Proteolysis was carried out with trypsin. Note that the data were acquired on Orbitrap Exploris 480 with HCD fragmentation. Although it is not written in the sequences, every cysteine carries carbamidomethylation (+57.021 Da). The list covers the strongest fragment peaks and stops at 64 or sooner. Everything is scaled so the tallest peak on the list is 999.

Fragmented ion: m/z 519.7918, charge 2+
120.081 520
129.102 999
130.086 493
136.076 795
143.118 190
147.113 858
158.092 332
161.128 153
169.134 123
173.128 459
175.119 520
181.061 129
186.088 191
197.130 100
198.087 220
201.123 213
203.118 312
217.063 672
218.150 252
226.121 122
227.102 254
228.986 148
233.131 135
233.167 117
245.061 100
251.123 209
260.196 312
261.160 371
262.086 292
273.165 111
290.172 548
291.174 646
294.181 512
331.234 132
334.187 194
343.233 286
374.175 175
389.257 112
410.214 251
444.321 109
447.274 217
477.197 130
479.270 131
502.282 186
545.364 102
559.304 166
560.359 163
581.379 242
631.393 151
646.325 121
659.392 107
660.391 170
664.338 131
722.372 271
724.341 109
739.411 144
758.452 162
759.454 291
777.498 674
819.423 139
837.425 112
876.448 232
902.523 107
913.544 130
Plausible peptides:
1. M[+15.9949]NPVHILAK 99%
PTMs: oxidation on M1; Theoretical neutral mass: 1037.5692 Da; Precursor mass error: -0.1 ppm; Bonds covered: 6 of 8; Stretches of unproven order: M1-N2, P3-V4
Ion assignments: y1-H2O = 129.102 | y1-NH3 = 130.086 | y1 = 147.113 | b2-CH4SO = 198.087 | y2-NH3 = 201.123 | y2 = 218.150 | b2-NH3 = 245.061 | b2 = 262.086 | y3 = 331.234 | internal-PVH = 334.187 | y7²⁺ = 389.257 | y4 = 444.321 | internal-PVHI = 447.274 | internal-PVHIL = 560.359 | y5 = 581.379 | internal-PVHILA = 631.393 | y7 = 777.498